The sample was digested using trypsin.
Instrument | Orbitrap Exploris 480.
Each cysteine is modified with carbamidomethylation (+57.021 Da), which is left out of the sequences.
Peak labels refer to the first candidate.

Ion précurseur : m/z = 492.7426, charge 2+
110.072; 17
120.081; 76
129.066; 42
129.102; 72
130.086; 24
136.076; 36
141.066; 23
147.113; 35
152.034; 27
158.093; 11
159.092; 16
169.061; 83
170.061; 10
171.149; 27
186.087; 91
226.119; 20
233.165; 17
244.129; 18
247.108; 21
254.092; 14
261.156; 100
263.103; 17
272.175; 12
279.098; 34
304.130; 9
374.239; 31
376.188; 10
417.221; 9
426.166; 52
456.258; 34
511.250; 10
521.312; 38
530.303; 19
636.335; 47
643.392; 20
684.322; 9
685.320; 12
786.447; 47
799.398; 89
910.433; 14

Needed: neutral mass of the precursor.
983.471 Da, the result of (m/z minus 1.00728) times 2.

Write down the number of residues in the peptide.
Number of residues: 8.

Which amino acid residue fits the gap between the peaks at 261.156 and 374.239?
The gap comes to 113.083. The residue that fits is leucine or isoleucine (L/I), residue mass 113.084.

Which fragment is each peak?
y_1 +K (147.113); y_2 +N (261.156); y_3 +I (374.239); y_4 +F (521.312); y_5 +D (636.335); y_6 +Y (799.398); b_2 +GQ (186.087); y_1-H2O (129.102); y_1-NH3 (130.086); y_2-NH3 (244.129); y_7-NH3 (910.433); b_2-NH3 (169.061); a_2 (158.093); int. DF (263.103); int. YD (279.098); int. DFI (376.188); int. YDF (426.166); Imm-F (120.081); Imm-Y (136.076)

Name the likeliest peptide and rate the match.
GQYDFINK, probability 99%